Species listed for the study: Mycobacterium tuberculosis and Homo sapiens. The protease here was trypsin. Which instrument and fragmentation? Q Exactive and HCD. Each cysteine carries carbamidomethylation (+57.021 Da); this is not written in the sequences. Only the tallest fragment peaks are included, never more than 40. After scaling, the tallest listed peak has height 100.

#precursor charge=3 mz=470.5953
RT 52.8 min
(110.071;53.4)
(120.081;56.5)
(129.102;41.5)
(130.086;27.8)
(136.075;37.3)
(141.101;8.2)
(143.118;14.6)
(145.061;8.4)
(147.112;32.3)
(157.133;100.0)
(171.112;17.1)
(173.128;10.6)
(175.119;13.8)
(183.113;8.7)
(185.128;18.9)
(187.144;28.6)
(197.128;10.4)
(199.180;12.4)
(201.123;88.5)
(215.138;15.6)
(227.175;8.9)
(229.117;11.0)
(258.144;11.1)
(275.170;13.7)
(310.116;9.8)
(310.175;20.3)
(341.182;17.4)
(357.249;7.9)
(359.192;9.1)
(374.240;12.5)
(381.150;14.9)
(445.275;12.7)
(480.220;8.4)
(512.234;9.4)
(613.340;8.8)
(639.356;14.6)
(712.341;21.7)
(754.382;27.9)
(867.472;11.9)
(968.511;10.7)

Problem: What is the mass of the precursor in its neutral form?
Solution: 1408.764 Da. Working: subtract the proton mass 1.00728 from the m/z, then multiply by 3.

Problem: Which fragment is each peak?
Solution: 147.11 = y1, 275.17 = y3, 374.24 = y4, 445.28 = y5, 639.36 = y7, 754.38 = y8, 867.47 = y9, 968.51 = y10, 185.13 = b2, 129.10 = y1-H2O, 130.09 = y1-NH3, 201.12 = y2-NH3, 258.14 = y3-NH3, 157.13 = a2, 143.12 = int GL-CO, 145.06 = int SG, 171.11 = int GL, 187.14 = int LT-CO, 197.13 = int LT-H2O, 215.14 = int LT, 229.12 = int ID, 310.12 = int DGH, 359.19 = int SGLT, 381.15 = int DGHA, 110.07 = imm. H

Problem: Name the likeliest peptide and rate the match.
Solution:
  AISGLTIDGHAVGAK (prob. 99%)

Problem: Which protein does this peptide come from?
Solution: IgGFc-binding protein (FCGBP, Q9Y6R7, Homo sapiens), residues 366 to 380.

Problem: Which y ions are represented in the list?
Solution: y1, y3, y4, y5, y7, y8, y9 and y10.